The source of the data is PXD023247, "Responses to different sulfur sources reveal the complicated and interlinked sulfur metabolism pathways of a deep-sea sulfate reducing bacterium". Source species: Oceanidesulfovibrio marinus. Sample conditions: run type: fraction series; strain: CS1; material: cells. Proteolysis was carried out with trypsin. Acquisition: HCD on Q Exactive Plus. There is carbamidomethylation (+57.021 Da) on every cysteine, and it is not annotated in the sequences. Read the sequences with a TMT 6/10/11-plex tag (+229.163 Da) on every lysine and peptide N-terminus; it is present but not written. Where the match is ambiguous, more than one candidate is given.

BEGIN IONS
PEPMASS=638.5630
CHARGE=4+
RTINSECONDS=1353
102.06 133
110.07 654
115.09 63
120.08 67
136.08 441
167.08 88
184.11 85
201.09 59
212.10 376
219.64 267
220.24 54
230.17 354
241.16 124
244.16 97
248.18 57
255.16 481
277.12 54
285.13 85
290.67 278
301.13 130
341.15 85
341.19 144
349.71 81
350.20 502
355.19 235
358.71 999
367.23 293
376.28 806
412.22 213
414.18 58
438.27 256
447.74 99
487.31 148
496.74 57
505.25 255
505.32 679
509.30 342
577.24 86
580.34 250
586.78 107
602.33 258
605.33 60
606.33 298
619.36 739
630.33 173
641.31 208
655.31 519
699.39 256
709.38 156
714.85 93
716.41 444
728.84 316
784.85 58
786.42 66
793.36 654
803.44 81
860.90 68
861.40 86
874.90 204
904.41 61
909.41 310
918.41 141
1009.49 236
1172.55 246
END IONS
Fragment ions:
m/z 102.06: imm(E)
m/z 110.07: imm(H)
m/z 120.08: imm(F)
m/z 136.08: imm(Y)
m/z 184.11: internal-PN-CO
m/z 201.09: internal-AE
m/z 212.10: internal-PN
m/z 219.64: b2++
m/z 230.17: cleaved tag
m/z 244.16: y2-H2O++
m/z 255.16: b3++
m/z 277.12: internal-FE
m/z 285.13: internal-HF
m/z 290.67: b4++
m/z 301.13: internal-YH
m/z 341.15: internal-PNE
m/z 349.71: y4-H2O++
m/z 350.20: y4-NH3++
m/z 355.19: b5++
m/z 358.71: y4++
m/z 367.23: b1
m/z 376.28: y1
m/z 412.22: b6++
m/z 414.18: internal-HFE
m/z 438.27: b2
m/z 447.74: b7++
m/z 487.31: y2-H2O
m/z 496.74: b8-NH3++
m/z 505.25: b8++
m/z 505.32: y2
m/z 509.30: b3
m/z 577.24: internal-YHFE
m/z 580.34: b4
m/z 586.78: b9++
m/z 602.33: y3-NH3
m/z 619.36: y3
m/z 655.31: b10++
m/z 699.39: y4-NH3
m/z 709.38: b5
m/z 716.41: y4
m/z 728.84: b11++
m/z 784.85: b12-NH3++
m/z 786.42: y5-NH3
m/z 793.36: b12++
m/z 803.44: y5
m/z 874.90: b13++
m/z 909.41: b14-H2O++
m/z 918.41: b14++
m/z 1009.49: b8
m/z 1172.55: b9
Best match: HAAAENADYHFEYSPNEK (0.99)
Modified residues: only the fixed ones | Chemical formula: C108[13C]8H165N27[15N]2O36 | Error: +1.9 ppm | Explained intensity: 90% | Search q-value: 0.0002 | Protein match: Indolepyruvate oxidoreductase subunit IorA (iorA, A0ABX6NCR0) | Residues: 54-71 | Measured neutral mass: 2550.223 Da | Order taken from the database: none